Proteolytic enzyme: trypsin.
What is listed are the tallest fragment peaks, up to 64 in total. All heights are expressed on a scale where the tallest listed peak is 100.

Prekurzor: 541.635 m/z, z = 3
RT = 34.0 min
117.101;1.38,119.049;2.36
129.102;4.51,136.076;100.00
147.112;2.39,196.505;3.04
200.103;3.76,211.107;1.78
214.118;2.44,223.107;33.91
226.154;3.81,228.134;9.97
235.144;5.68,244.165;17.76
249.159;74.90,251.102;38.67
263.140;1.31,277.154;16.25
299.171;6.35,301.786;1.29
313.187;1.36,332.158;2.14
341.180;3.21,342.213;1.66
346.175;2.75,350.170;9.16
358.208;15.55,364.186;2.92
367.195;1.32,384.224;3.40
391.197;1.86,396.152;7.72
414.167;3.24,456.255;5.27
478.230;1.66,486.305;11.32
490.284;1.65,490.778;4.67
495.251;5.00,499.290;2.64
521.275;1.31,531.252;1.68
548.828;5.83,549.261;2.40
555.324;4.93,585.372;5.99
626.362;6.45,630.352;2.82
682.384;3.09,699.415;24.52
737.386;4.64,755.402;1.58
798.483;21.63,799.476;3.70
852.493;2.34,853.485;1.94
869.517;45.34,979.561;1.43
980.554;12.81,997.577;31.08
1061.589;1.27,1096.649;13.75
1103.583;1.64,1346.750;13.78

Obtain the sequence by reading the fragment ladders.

The neutral mass of the precursor (m/z 541.635, 3+) is 1621.883 Da.

y ladder as read from the C-terminus, with water plus a proton (19.018) as the base:
y1 147.112: +128.094 = K
y2 244.165: +97.053 = P
y3 358.208: +114.043 = N
y4 486.305: +128.097 = K
y5 585.372: +99.067 = V
y6 699.415: +114.043 = N
y7 798.483: +99.068 = V
y8 869.517: +71.034 = A
y9 997.577: +128.060 = Q
y10 1096.649: +99.072 = V
y12 1346.750: +250.101 = a gap that may be S + Y (this step gives no order)
What remains between the final y ion and the whole peptide (MH+)? 276.14 = a gap that may be L/I + Y (this step gives no order)

b ions, from the N-terminus, starting at a proton (1.007):
b2 277.154: +276.147 = a gap that may be L/I + Y (this step gives no order)
b3 364.186: +87.032 = S

From b 364.186, y 1096.649 and the neutral mass: 163.06 = Y

Combined: [gap 276.147]SYVQAVNVKNPK. These steps give only the mass of each gap.

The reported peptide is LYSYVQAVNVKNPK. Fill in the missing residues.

Gap 276.147 -> LY (276.147)
Peptide mass: 1621.883 Da (calculated).

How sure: very high
Matched peaks: 136.076 [imm(Y)]; 249.159 [a2]; 869.517 [y8]; 251.102 [int(YS)]; 223.107 [int(YS-28)]; 997.577 [y9]; 699.415 [y6]; 798.483 [y7]; 244.165 [y2]; 277.154 [b2]; 358.208 [y3]; 1346.750 [y12]; 1096.649 [y10]; 980.554 [y9-17]; 486.305 [y4]; 228.134 [int(VQ)]; 350.170 [int(SYV)]; 396.152 [int(YSY-18)]; 299.171 [int(VQA)]; 585.372 [y5]; 548.828 [y10^2]; 235.144 [y4-17^2]; 456.255 [int(NVKN)]; 490.778 [y9-17^2]; 129.102 [y1-18]; 226.154 [y2-18]; 200.103 [int(QA)]; 384.224 [int(AVNV)]; 414.167 [int(YSY)]; 341.180 [y3-17]; 682.384 [y6-17]; 364.186 [b3]; 630.352 [y11^2]; 346.175 [b3-18]; 499.290 [y9^2]; 214.118 [int(VN)]; 147.112 [y1]; 852.493 [y8-17]; 332.158 [int(SYV-18)]; 391.197 [int(YVQ)]; 342.213 [int(NVK)]; 478.230 [int(SYVQ)]; 755.402 [y13^2]; 313.187 [int(VNV)]; 263.140 [int(YV)]